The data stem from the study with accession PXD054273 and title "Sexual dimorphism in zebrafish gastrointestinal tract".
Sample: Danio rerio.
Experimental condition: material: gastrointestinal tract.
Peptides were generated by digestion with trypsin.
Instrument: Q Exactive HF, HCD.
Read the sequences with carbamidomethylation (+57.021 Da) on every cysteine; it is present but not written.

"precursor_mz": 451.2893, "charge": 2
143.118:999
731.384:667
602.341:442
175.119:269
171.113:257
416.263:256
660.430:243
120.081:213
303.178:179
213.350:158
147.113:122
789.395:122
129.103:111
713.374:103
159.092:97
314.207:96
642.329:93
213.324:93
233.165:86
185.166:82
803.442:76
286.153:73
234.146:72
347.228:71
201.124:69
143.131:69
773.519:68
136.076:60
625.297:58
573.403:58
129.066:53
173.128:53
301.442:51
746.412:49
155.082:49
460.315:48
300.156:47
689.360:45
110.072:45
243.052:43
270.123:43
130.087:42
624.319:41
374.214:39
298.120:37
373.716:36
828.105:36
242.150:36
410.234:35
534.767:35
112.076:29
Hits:
- GAISLIISK: 0.90
Modifications: none
Theoretical neutral mass: 900.5644 Da
Matched intensity: 15%
Fragment matches: 129.07 [b2] | 129.10 [y1-H2O] | 130.09 [y1-NH3] | 147.11 [y1] | 234.15 [y2] | 242.15 [b3] | 347.23 [y3] | 460.32 [y4] | 573.40 [y5] | 660.43 [y6] | 773.52 [y7]